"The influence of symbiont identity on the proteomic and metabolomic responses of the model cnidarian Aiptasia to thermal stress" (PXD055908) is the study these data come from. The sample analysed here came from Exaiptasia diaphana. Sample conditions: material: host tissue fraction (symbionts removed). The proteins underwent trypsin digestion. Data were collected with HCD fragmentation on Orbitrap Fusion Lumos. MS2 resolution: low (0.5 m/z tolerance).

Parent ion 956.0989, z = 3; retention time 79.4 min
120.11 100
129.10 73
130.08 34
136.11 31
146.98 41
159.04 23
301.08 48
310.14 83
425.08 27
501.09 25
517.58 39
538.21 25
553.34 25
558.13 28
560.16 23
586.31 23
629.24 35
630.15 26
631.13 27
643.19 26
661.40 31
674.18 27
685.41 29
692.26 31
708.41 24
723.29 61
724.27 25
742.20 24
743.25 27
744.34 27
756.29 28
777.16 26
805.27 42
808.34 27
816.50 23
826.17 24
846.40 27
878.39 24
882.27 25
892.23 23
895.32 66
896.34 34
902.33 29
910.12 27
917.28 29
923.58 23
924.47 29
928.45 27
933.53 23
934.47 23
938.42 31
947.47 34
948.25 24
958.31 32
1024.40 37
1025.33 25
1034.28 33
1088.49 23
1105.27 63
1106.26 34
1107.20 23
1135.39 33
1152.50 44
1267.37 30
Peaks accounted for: imm(F) = 120.11, y2 = 310.14, y1-H2O = 129.10, y8 = 895.32, b9 = 1105.27, y6 = 723.29, b2 = 301.08, y10 = 1152.50, b6 = 805.27, y1 = 146.98, b8 2+ = 517.58, y9 = 1024.40, b9 isotope = 1106.26, y8 isotope = 896.34, b8 = 1034.28, y10-NH3 = 1135.39, imm(Y) = 136.11, b5 = 692.26, y11 = 1267.37, b7-NH3 = 902.33, y16 2+ = 917.28, y3 = 425.08, b5-H2O = 674.18, y14 2+ = 808.34, b20 3+ or a6 = 777.16, y9 isotope = 1025.33, y4 = 538.21, y6 isotope = 724.27, b9 2+ = 553.34, y8-NH3 = 878.39, y19 2+ = 1088.49
Peptide: D[Carbamidomethyl]KM[Oxidation]DEINDAFSLFDQEGDGKLDYK
Reliability: very weak
Other candidates: [Carbamidomethyl]-DKM[Oxidation]DEINDAFSLFDQEGDGKLDYK [very weak]; DK[Carbamidomethyl]M[Oxidation]DEINDAFSLFDQEGDGKLDYK [very weak]
Same sequence; the site is what is uncertain.
Neutral mass: 2865.275 Da